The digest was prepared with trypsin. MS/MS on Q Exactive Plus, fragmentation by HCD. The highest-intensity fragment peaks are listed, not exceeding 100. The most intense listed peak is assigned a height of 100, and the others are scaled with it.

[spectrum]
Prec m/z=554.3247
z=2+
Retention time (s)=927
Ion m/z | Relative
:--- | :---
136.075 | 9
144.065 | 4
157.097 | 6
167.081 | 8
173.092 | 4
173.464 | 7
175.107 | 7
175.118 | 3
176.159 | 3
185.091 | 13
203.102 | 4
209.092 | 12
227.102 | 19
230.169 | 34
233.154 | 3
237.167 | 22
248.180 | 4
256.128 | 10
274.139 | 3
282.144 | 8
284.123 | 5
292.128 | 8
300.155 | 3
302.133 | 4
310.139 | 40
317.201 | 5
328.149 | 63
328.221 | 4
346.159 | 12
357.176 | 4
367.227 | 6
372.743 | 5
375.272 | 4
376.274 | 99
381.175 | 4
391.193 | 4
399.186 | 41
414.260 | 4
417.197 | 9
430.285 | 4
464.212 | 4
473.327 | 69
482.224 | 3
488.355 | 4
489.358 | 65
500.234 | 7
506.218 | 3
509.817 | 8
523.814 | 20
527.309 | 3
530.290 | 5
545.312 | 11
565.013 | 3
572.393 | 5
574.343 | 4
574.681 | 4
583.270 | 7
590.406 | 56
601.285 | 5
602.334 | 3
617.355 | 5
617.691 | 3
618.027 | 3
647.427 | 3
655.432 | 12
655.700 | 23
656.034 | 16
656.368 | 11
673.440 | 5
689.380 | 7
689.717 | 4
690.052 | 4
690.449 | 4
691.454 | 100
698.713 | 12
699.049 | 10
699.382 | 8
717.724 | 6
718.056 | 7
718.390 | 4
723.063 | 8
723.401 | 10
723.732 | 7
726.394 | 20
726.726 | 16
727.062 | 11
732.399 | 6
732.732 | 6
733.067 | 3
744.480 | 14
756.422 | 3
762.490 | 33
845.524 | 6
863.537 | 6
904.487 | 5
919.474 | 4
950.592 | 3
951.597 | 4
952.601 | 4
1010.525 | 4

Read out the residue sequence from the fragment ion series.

With a charge of 2+, the precursor at m/z 554.3247 amounts to 1106.635 Da as a neutral molecule.

y series, reading in from the C-terminus, initial value water plus a proton (19.018):
y1 376.274: +357.256 = K(+229.16)
y2 489.358: +113.084 = L/I
y3 590.406: +101.048 = T
y4 691.454: +101.048 = T
y5 762.490: +71.036 = A
y6 863.537: +101.047 = T
Step from the final y ion to the whole peptide (MH+): 244.11 = a mass that would fit F + P, or L/I + M, or M(+15.99) + P

b series (read from the N-terminus; start 1.007, a proton):
b1 144.065: +143.058 = T with the terminal +42.01
b3 346.159: +202.094 = a mass that would fit A + M, or T + T
b4 417.197: +71.038 = A

Joining the ladders at b 144.065 and y 863.537: 101.05 = T

The assignment is [+42.0106]-TTTATTLK[+229.1629], and calculation gives its mass as 1106.639 Da. The ladders do not distinguish L from I.

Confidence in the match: very strong
Peak labels: b(1) (144.065), TA internal (173.092), TT-CO internal (175.107), TT-H2O internal (185.091), TT internal (203.102), b(2)-H2O (227.102), cleaved tag (230.169), TTA-H2O internal (256.128), TTA internal (274.139), b(3)-H2O (328.149), b(3) (346.159), y(5)-H2O++ (372.743), y(1) (376.274), b(4)-H2O (399.186), b(4) (417.197), y(2) (489.358), b(5)-H2O (500.234), y(3)-H2O (572.393), y(3) (590.406), b(6)-H2O (601.285), y(4)-H2O (673.440), y(4) (691.454), y(5)-H2O (744.480), y(5) (762.490), y(6)-H2O (845.524), y(6) (863.537)